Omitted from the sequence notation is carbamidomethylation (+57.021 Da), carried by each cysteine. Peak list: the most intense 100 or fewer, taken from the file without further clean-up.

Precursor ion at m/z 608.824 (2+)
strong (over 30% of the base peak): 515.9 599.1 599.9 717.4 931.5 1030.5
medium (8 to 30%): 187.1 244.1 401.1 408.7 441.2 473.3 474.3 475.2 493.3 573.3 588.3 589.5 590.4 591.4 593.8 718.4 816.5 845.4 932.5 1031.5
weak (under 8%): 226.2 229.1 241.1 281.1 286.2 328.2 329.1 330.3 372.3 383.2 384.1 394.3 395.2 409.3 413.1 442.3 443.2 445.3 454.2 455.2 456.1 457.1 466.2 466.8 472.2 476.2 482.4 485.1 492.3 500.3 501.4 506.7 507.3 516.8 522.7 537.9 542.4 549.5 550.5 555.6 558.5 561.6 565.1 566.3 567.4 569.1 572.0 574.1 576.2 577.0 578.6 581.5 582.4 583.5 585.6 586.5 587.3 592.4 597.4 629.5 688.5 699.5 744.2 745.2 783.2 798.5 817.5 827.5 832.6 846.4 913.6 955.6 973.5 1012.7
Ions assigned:
244.1 → y2 +PK
372.3 → y3 +K
473.3 → y4 +T
588.3 → y5 +D
717.4 → y6 +E
816.5 → y7 +V
408.7 → y7(2+)
931.5 → y8 +D
1030.5 → y9 +V
515.9 → y9(2+)
187.1 → b2 +SV
286.2 → b3 +V
401.1 → b4 +D
500.3 → b5 +V
845.4 → b8 +EDT
973.5 → b9 +K
226.2 → y2-18
699.5 → y6-18
383.2 → b4-18
827.5 → b8-18
599.9 → p-18(2+)
384.1 → b4-18 isotope
589.5 → y5 isotope
718.4 → y6 isotope
817.5 → y7 isotope
846.4 → b8 isotope
932.5 → y8 isotope
1031.5 → y9 isotope
Ranked matches:
  SVVDVEDTKPK, probability 0.99
Molecular formula: C52H89N13O20
Theoretical neutral mass: 1215.6347 Da
Share of listed intensity explained: 56%
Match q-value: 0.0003
Source protein: SpoIVD-associated factor A (safA, O32062)
Protein positions: 82-92
Taxon: Bacillus subtilis
Order not fixed by the main ion series: S1-V2, P10-K11

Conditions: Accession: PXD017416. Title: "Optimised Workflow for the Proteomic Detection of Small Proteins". The sample was taken from Bacillus subtilis subsp. subtilis str. 168. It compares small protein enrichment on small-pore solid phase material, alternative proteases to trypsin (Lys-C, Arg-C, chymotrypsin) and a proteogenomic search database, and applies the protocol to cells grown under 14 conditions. Digestion protease: trypsin. Peptides were fragmented with CID. Expect fragment mass errors of up to 0.5 m/z.